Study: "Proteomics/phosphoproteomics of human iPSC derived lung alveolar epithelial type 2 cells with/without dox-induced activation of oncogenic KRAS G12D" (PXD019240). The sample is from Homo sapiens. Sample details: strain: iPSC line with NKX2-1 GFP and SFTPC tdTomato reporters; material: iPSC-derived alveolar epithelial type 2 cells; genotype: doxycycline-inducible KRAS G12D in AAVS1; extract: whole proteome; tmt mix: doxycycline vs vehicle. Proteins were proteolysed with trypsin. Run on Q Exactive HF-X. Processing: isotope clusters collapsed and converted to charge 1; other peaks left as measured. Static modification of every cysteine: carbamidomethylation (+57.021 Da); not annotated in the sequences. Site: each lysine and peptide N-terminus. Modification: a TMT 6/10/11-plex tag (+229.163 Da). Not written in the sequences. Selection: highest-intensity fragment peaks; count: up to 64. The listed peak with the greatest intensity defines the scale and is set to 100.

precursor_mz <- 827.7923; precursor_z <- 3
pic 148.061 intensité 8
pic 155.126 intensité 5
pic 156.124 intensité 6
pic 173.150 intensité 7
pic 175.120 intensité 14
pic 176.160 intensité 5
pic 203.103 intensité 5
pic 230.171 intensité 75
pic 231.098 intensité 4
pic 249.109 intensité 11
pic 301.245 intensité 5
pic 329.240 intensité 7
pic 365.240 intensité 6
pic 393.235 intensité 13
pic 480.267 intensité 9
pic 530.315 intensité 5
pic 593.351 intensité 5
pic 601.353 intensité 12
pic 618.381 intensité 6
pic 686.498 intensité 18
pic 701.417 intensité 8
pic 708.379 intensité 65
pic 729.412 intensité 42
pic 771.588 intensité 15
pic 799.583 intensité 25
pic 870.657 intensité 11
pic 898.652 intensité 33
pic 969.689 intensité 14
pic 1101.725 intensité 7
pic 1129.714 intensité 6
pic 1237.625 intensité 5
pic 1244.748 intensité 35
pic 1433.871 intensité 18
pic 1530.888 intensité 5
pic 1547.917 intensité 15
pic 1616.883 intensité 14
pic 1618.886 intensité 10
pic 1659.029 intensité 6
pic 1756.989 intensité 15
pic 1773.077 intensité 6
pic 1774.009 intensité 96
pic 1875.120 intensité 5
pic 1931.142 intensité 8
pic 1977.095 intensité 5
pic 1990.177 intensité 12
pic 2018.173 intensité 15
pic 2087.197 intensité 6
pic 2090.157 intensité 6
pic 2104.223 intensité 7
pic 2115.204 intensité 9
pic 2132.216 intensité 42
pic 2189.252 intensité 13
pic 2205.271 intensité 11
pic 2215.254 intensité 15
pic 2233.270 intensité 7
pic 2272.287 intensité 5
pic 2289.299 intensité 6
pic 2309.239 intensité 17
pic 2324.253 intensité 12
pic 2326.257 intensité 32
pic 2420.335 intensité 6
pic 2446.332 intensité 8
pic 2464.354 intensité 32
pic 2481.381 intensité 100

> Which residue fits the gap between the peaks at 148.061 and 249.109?
Gap 101.048: threonine (T), residue mass 101.048.

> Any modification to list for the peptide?
No, nothing to report.

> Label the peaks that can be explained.
prec 2481.38, tag ion 230.17, b14 2132.22, b7 1244.75, b4 898.65, b3 799.58, b2 686.50, a3 771.59, b15-H2O 2215.25, b13 2018.17, b5 969.69, a13 1990.18, a15 2205.27, a4 870.66, y2 249.11, b14-NH3 2115.20, b12 1931.14, y1 148.06, b15 2233.27, b1 329.24, a14 2104.22, a6 1101.73, b10 1773.08, b6 1129.71, b9 1659.03, int DGK 530.32, a1 301.25, y10 1237.63, y2-H2O 231.10

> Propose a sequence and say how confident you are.
VKIVACDGKNTGSNTTE
Assignment confidence: 99%
Lower-ranked matches: none found

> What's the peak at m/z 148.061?
m/z: 148.061 | Ion: y1 | Description: the last residue (E), charge 1+

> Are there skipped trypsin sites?
No cut occurred after K2 and K9, so the count is 2.